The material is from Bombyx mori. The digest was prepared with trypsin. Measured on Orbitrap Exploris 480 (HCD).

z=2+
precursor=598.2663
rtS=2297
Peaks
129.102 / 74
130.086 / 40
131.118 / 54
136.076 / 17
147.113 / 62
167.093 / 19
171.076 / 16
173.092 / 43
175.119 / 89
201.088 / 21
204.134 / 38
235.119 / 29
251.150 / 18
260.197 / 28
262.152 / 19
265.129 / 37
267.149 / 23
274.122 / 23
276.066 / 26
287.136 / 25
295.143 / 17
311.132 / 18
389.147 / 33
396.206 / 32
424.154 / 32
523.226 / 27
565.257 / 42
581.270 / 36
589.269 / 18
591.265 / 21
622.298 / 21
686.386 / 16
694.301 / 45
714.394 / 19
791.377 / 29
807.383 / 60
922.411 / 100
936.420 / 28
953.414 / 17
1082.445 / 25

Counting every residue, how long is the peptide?
Length: 10 residues.

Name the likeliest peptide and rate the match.
LC[Carbamidomethyl]DLESSESR, probability 0.99

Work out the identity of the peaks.
y_8: 922.411
y_1: 175.119
y_7: 807.383
y_6: 694.301
y_5: 565.257
b_3: 389.147
y_9: 1082.445
b_2: 274.122
y_2: 262.152
precursor-H2O++: 589.269

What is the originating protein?
protein-tyrosine-phosphatase (100579140, A0A8R2C9K8), residues 169 to 178 (other genes whose proteins hold it: 1).

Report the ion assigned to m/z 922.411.
You are looking at y_8 at m/z 922.411, which corresponds to the last 8 residues (DLESSESR), charge 1+.